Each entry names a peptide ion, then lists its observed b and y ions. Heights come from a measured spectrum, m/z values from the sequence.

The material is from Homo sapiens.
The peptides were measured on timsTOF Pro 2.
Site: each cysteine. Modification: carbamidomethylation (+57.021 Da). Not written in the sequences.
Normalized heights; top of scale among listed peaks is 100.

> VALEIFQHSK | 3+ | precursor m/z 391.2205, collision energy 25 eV
(371.204,67) (y3)
(501.274,100) (y8(2+))
(646.331,61) (y5)
(759.415,61) (y6)
(888.457,47) (y7)

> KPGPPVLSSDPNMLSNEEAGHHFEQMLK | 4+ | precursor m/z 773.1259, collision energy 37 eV
(391.237,22) (y3)
(466.737,54) (y7(2+))
(489.766,47) (b10(2+))
(535.266,53) (y8(2+))
(538.293,77) (b11(2+))
(576.350,100) (b6)
(595.314,59) (b12(2+))
(599.295,43) (y10(2+))
(648.339,48) (y5)
(660.834,68) (b13(2+))
(663.817,47) (y11(2+))
(689.434,14) (b7)
(728.338,14) (y12(2+))
(760.893,56) (b15(2+))
(776.466,12) (b8)
(785.359,56) (y13(2+))
(795.407,76) (y6)
(828.875,71) (y14(2+))
(863.499,42) (b9)
(885.417,91) (y15(2+))
(932.466,25) (y7)
(950.938,97) (y16(2+))
(978.525,63) (b10)
(1007.959,30) (y17(2+))
(1056.485,43) (y18(2+))
(1069.525,12) (y8)
(1126.546,49) (y9)
(1189.621,12) (b12)
(1197.583,24) (y10)
(1320.662,28) (b13)
(1355.634,11) (y24(2+))

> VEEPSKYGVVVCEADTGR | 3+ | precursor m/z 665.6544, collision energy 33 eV
(229.118,45) (b2)
(333.188,14) (y3)
(519.252,68) (y5)
(542.246,76) (b5)
(648.295,48) (y6)
(670.341,45) (b6)
(808.325,100) (y7)
(907.394,76) (y8)
(948.444,52) (y17(2+))
(989.494,62) (b9)
(1088.562,12) (b10)
(1105.531,52) (y10)
(1325.615,13) (y12)

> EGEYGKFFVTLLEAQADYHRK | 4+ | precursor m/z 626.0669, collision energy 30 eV
(303.214,39) (y2)
(395.204,24) (y6(2+))
(440.273,15) (y3)
(459.233,100) (y7(2+))
(479.719,58) (b8(2+))
(494.752,58) (y8(2+))
(559.273,40) (y9(2+))
(603.336,25) (y4)
(615.815,75) (y10(2+))
(636.319,68) (b11(2+))
(664.294,33) (b6)
(672.357,57) (y11(2+))
(718.363,32) (y5)
(722.881,62) (y12(2+))
(772.415,14) (y13(2+))
(789.400,71) (y6)
(811.362,35) (b7)
(917.459,45) (y7)
(919.483,74) (y15(2+))
(958.430,66) (b8)
(988.496,48) (y8)
(1117.538,49) (y9)
(1230.623,28) (y10)

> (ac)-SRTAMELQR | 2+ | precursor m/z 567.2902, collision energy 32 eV
(286.151,100) (b2)
(303.178,21) (y2)
(387.199,9) (b3)
(416.262,20) (y3)
(458.236,18) (b4)
(676.345,92) (y5)
(747.382,60) (y6)
(848.429,11) (y7)

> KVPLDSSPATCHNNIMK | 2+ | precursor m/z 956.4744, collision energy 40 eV
(391.237,17) (y3)
(438.307,63) (b4)
(553.334,32) (b5)
(640.366,100) (b6)
(727.398,7) (b7)
(1156.567,22) (b11)
(1185.550,7) (y10)
(1359.614,24) (y12)
(1474.641,15) (y13)

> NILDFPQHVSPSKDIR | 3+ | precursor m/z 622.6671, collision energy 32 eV
(228.134,61) (b2)
(288.203,74) (y2)
(341.218,35) (b3)
(403.230,19) (y3)
(456.245,30) (b4)
(519.788,17) (y9(2+))
(583.817,48) (y10(2+))
(618.357,22) (y5)
(624.822,7) (b11(2+))
(632.344,45) (y11(2+))
(668.338,39) (b12(2+))
(705.878,100) (y12(2+))
(715.410,51) (y6)
(763.392,19) (y13(2+))
(802.442,42) (y7)
(819.934,54) (y14(2+))
(876.476,28) (y15(2+))
(901.510,40) (y8)
(965.484,14) (b8)
(1038.569,35) (y9)
(1166.628,10) (y10)
(1263.680,16) (y11)
(1335.669,18) (b12)

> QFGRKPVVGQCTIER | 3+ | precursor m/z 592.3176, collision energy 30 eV
(304.162,48) (y2)
(417.246,18) (y3)
(481.740,15) (y8(2+))
(489.257,98) (b4)
(518.293,37) (y4)
(579.800,58) (y10(2+))
(678.324,67) (y5)
(714.405,37) (b6)
(721.898,73) (y12(2+))
(750.409,69) (y13(2+))
(806.383,100) (y6)
(823.943,91) (y14(2+))
(863.404,100) (y7)
(962.472,18) (y8)
(969.563,69) (b9)